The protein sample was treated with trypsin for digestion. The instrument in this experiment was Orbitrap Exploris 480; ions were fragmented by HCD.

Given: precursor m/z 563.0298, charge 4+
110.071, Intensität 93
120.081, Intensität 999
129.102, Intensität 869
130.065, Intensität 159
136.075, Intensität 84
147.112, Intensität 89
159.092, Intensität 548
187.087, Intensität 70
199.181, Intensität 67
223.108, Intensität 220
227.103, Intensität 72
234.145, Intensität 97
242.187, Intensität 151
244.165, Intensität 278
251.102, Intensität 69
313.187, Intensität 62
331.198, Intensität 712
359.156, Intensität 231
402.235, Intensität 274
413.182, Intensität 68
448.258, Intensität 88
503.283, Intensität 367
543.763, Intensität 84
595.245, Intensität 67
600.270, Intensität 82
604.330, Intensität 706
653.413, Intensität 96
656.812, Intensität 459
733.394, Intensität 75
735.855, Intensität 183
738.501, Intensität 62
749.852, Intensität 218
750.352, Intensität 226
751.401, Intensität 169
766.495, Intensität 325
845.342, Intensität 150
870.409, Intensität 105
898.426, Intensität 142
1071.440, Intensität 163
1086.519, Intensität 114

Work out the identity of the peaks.
110.07 -> H immonium; 120.08 -> F immonium; 129.10 -> y(1)-H2O; 136.08 -> Y immonium; 147.11 -> y(1); 159.09 -> W immonium; 223.11 -> int. SY-CO; 227.10 -> int. EP; 234.15 -> y(2); 242.19 -> b(2); 251.10 -> int. SY; 313.19 -> y(3)-H2O; 331.20 -> y(3); 402.24 -> y(4); 413.18 -> int. PEW; 503.28 -> y(5); 543.76 -> b(10)^2; 604.33 -> y(6); 656.81 -> b(12)^2; 733.39 -> y(7)-H2O; 749.85 -> b(13)^2; 750.35 -> b(13)^2 iso1; 751.40 -> y(7); 870.41 -> y(16)-H2O^2; 1086.52 -> b(10)

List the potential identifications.
IKSYADAAHEPEWFTTAPSK
How sure: very strong
Not ruled out: none